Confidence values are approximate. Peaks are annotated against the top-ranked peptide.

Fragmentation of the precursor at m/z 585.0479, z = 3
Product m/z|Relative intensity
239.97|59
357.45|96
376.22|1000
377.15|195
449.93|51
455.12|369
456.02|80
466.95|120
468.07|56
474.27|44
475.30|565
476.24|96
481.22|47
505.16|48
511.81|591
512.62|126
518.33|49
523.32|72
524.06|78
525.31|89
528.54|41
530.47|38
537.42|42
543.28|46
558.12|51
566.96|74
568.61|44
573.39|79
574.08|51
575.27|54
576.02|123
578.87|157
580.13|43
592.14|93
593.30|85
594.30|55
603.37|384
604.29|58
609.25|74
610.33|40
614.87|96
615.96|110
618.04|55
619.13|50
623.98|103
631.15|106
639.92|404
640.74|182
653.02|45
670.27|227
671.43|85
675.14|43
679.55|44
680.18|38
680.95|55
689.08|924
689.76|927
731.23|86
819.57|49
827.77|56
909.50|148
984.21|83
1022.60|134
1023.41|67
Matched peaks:
y1 376.22
y2 475.30
y3 603.37
b4 670.27
b7 909.50
b7 2+ 455.12
b8 1022.60
b8 2+ 511.81
b9 2+ 576.02
b10 2+ 639.92
b11 2+ 689.76
y1 isotope 377.15
y2 isotope 476.24
y3 isotope 604.29
b4 isotope 671.43
b8 isotope 1023.41
Top hit: [+229.1629]-IITIPAALQQVK[+229.1629] (prob. 0.99)
PTMs: a TMT 6/10/11-plex tag on the N-terminus and a TMT 6/10/11-plex tag on K12; Elemental formula: C76[13C]8H147N17[15N]2O20; Monoisotopic mass: 1752.1279 Da; Error: -3.4 ppm; Intensity explained: 56%; Bond coverage: 6 of 11; Protein match: DNA polymerase epsilon catalytic subunit A (POLE, Q07864); Protein positions: 1144-1155; Protein's organism: Homo sapiens; Order not shown by the fragments: I1-I4, P5-A7

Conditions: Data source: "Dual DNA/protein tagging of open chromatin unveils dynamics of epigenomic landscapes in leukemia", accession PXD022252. The sample is from Homo sapiens. Recorded for this sample: material: nuclear lysate; extract: streptavidin enrichment of biotin-tagged chromatin proteins. The proteins had been digested by trypsin. Fragmentation by CID; spectra measured on LTQ Orbitrap. Low-resolution MS/MS; allow 0.5 m/z on fragment masses.